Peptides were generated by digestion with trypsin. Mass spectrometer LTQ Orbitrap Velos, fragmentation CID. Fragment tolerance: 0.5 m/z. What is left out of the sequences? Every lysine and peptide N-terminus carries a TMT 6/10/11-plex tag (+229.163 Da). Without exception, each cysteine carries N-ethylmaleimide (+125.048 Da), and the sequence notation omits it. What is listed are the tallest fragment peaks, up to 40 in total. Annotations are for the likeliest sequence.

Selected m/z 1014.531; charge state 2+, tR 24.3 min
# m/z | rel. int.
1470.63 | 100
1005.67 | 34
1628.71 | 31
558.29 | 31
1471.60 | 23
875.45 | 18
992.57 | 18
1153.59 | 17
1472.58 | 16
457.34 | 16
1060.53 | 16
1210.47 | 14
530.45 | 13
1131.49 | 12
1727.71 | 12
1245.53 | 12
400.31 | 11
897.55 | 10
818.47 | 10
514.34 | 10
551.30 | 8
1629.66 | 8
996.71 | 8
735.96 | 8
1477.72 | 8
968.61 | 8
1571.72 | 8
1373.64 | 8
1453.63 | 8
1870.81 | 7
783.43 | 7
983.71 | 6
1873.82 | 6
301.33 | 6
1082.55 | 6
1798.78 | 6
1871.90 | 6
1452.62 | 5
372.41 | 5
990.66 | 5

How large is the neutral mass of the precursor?
By the relation M = (m/z − 1.00728) × 2, M is 2027.047 Da.

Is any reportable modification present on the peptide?
No reportable modification.

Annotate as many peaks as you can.
y5 551.30, y8 +PGI 818.47, y9 +G 875.45, y12 +GGA 1060.53, y13 +A 1131.49, y14 +N 1245.53, y16 +GA 1373.64, y17 +P 1470.63, y17++ 735.96, y18 +T 1571.72, y19 +G 1628.71, y20 +V 1727.71, b1 +A 301.33, b2 +V 400.31, b3 +G 457.34, b4 +T 558.29, b7 +PGA 783.43, b8 +N 897.55, b9 +A 968.61, b11 +GG 1082.55, b12 +A 1153.59, b13 +G 1210.47, b16 +PGI 1477.72, y17-H2O 1452.62, y17-NH3 1453.63, a2 372.41, a4 or y12++ 530.45, precursor-H2O++ 1005.67, y17 isotope 1471.60, y19 isotope 1629.66

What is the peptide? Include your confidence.
AVGTPGANAGGAGPGISAMSR (high, 99%)

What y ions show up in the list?
y5, y8, y9, y12, y13, y14, y16, y17, y18, y19 and y20.

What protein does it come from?
Protein PRRC2A (Prrc2a, Q7TSC1), residues 1346 to 1366.